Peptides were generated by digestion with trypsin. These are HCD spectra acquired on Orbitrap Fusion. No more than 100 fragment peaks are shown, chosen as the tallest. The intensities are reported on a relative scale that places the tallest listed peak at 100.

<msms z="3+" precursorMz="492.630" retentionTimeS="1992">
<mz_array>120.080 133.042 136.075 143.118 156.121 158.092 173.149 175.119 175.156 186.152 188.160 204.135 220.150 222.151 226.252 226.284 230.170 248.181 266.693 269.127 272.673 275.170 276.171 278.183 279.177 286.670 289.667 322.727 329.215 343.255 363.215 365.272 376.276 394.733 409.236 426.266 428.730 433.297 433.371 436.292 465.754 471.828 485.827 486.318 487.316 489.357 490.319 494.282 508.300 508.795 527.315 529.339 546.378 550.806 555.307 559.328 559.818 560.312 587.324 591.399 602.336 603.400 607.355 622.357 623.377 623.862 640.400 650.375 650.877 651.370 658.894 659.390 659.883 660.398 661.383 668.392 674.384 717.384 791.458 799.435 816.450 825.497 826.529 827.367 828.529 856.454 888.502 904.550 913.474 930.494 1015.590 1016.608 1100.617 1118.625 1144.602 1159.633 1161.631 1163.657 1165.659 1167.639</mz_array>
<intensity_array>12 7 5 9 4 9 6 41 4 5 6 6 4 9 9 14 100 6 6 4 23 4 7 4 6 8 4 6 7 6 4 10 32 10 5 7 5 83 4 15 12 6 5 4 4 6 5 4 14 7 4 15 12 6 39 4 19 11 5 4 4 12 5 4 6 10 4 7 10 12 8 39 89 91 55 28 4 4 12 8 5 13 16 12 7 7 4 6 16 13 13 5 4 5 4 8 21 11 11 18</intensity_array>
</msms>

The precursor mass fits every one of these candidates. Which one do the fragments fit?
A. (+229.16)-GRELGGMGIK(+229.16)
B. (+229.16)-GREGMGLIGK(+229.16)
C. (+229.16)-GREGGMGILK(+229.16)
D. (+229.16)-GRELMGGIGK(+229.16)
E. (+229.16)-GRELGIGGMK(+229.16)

D, namely (+229.16)-GRELMGGIGK(+229.16). The matched b and y ions number 11 for A, 10 for B, 7 for C, 13 for D and 7 for E.

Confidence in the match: confident, 99%
Annotation: {"230.170": "cleaved tag", "433.297": "y2", "555.307": "b3-NH3", "376.276": "y1", "668.392": "b4-NH3", "913.474": "b7-NH3", "508.300": "y8-H2O++", "1015.590": "y8-H2O", "930.494": "b7", "603.400": "y4", "546.378": "y3", "465.754": "b7++", "791.458": "y6", "222.151": "b2++", "286.670": "b3++", "799.435": "b5-NH3", "508.795": "y8-NH3++", "856.454": "b6-NH3", "426.266": "b2-NH3", "904.550": "y7", "550.806": "b9++", "816.450": "b5", "428.730": "b6-NH3++", "1100.617": "b9"}